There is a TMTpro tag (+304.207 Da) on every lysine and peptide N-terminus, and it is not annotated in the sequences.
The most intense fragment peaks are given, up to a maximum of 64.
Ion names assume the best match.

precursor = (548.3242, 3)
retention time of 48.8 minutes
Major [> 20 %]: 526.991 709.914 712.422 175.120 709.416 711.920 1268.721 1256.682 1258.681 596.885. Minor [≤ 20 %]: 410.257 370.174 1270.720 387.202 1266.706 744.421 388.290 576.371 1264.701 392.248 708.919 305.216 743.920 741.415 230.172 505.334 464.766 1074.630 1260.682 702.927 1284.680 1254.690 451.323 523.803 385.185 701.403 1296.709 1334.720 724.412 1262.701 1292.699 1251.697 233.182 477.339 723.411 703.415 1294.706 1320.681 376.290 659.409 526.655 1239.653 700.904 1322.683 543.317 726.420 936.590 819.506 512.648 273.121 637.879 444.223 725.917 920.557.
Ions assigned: 175.120 = y1 +R, 387.202 = y3 +PD, 819.506 = y4 +K, 410.257 = y4^2, 920.557 = y5 +T, 392.248 = b1 +S, 505.334 = b2 +L, 576.371 = b3 +A, 723.411 = b4 +M(ox), 273.121 = y2-NH3, 370.174 = y3-NH3, 1074.630 = y7-CH4SO, 659.409 = b4-CH4SO, 725.917 = b8-H2O^2, 477.339 = a2, 526.991 = precursor-CH4SO^3, 305.216 = intact tag, 726.420 = b8-H2O^2 13C
Leading candidate: SLAM(ox)TKPDR (confident)
Chemical formula: C58[13C]14H125N15[15N]4O21S
Matched intensity: 32%
Backbone bonds with an ion: 7 of 8
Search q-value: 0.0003
Source protein: Cytoplasmic dynein 1 heavy chain 1 (Dync1h1, Q9JHU4)
Protein positions: 2036-2044

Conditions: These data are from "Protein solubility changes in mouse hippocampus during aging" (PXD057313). This one is from Mus musculus. Hippocampal tissue fractions run on short gels, in-gel trypsin digestion, TMT18-plex labelling, pooled, basic pH RP fractionation, nano C18 90 min gradient LC-MS/MS on Orbitrap Exploris 480, data-dependent HCD. Peptides were generated by digestion with trypsin. Fragment spectra were generated by HCD and measured on Orbitrap Exploris 480.